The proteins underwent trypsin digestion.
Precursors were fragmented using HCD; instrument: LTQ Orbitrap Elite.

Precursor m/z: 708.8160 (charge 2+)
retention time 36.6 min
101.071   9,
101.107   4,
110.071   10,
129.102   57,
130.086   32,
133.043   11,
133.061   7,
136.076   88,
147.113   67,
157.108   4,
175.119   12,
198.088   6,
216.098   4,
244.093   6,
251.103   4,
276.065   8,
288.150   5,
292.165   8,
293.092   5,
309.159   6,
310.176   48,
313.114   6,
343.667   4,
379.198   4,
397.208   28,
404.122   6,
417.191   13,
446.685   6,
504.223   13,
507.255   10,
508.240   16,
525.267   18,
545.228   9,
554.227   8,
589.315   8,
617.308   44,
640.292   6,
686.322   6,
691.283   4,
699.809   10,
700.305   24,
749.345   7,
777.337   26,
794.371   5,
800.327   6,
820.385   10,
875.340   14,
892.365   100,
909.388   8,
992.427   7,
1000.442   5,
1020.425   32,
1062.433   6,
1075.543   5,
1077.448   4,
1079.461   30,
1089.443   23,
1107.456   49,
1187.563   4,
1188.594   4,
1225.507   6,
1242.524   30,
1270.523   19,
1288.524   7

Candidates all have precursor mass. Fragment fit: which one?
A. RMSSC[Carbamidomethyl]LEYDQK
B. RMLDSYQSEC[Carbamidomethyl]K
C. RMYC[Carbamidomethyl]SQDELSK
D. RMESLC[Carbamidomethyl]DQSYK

D

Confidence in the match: confident, 99%
Matched peaks: 147.113: y1; 310.176: y2; 397.208: y3; 525.267: y4; 640.292: y5; 800.327: y6; 1000.442: y8; 288.150: b2; 417.191: b3; 504.223: b4; 617.308: b5; 309.159: b5++; 777.337: b6; 892.365: b7; 446.685: b7++; 1020.425: b8; 1107.456: b9; 554.227: b9++; 1270.523: b10; 129.102: y1-H2O; 130.086: y1-NH3; 292.165: y2-H2O; 379.198: y3-H2O; 507.255: y4-H2O; 508.240: y4-NH3; 1242.524: y10-H2O; 875.340: b7-NH3; 1089.443: b9-H2O; 545.228: b9-H2O++; 589.315: a5; 749.345: a6; 992.427: a8; 1079.461: a9; 699.809: p-H2O++; 700.305: p-NH3++; 198.088: internal QS-H2O; 216.098: internal QS; 244.093: internal DQ; 251.103: internal SY; 276.065: internal C[Carbamidomethyl]D; 404.122: internal C[Carbamidomethyl]DQ; 101.071: Imm-Q; 101.107: Imm-K; 133.043: Imm-C(cam); 136.076: Imm-Y